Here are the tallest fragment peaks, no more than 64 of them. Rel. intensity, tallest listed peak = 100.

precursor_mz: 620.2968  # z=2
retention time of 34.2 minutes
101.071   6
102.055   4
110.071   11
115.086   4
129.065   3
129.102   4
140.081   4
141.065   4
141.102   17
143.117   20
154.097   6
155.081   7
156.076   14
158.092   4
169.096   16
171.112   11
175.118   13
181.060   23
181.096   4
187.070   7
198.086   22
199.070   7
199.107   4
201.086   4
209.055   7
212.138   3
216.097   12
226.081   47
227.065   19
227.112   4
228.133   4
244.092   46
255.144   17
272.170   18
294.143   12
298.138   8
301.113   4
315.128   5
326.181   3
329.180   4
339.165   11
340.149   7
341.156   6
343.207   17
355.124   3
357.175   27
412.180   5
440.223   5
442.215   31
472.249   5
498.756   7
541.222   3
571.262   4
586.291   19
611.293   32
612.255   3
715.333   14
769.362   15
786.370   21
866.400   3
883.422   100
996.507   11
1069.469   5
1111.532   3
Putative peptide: QDLPAENEAPR
Match confidence: 90%
Chemical formula: C51H82N16O20; Error: -8.1 ppm; Share of listed intensity explained: 71%; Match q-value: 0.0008; Taxon: Brugia malayi; Measured neutral mass: 1238.579 Da; Stretches of unproven order: none
Peak annotations: 101.071 -> a1, 102.055 -> E immonium, 141.102 -> int(PA-CO), 158.092 -> y1-NH3, 169.096 -> int(PA), 175.118 -> y1, 201.086 -> int(AE), 216.097 -> a2, 226.081 -> b2-H2O, 227.065 -> b2-NH3, 244.092 -> b2, 255.144 -> y2-NH3, 272.170 -> y2, 298.138 -> int(PAE), 315.128 -> int(AEN), 326.181 -> y3-NH3, 329.180 -> a3, 339.165 -> b3-H2O, 340.149 -> b3-NH3, 343.207 -> y3, 357.175 -> b3, 412.180 -> int(PAEN), 442.215 -> y8(2+), 472.249 -> y4, 498.756 -> y9(2+), 541.222 -> int(PAENE), 586.291 -> y5, 611.293 -> precursor-H2O(2+), 612.255 -> int(PAENEA), 715.333 -> y6, 786.370 -> y7, 866.400 -> y8-NH3, 883.422 -> y8, 996.507 -> y9, 1111.532 -> y10

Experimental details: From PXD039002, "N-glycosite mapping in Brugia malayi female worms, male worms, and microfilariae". This one is from Brugia malayi. Experimental condition: material: microfilariae; time: microfilariae; treatment: PNGase F deglycosylation in 18O water; extract: total tryptic peptides (no enrichment). The protein sample was treated with trypsin for digestion. How were the spectra acquired? On Q Exactive, using HCD.